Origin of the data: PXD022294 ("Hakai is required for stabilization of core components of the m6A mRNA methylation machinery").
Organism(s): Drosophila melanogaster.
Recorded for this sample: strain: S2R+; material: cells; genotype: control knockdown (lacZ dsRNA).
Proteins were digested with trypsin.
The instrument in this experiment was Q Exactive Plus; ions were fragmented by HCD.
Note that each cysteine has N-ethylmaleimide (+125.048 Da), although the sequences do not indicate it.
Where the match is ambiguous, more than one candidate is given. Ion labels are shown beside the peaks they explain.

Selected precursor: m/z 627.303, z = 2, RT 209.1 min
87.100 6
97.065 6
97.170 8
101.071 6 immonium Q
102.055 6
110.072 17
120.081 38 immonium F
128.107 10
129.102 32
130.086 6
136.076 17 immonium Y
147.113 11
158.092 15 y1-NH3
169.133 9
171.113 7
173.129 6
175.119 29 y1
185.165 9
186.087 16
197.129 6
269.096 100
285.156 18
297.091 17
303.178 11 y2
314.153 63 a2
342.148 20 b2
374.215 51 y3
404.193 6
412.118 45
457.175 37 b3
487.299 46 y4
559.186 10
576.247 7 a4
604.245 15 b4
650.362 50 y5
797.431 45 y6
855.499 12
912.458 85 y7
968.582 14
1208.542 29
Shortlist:
1) CIDFYIAQR | 99%
Modified residues: only the fixed ones | Explained intensity: 57% | Cleavages seen: 7 of 8 | Source protein: 26S proteasome non-ATPase regulatory subunit 1 (Rpn2, Q9V3P6) | Location: 105-113 | Protein's organism: Drosophila melanogaster | Observed mass: 1252.591 Da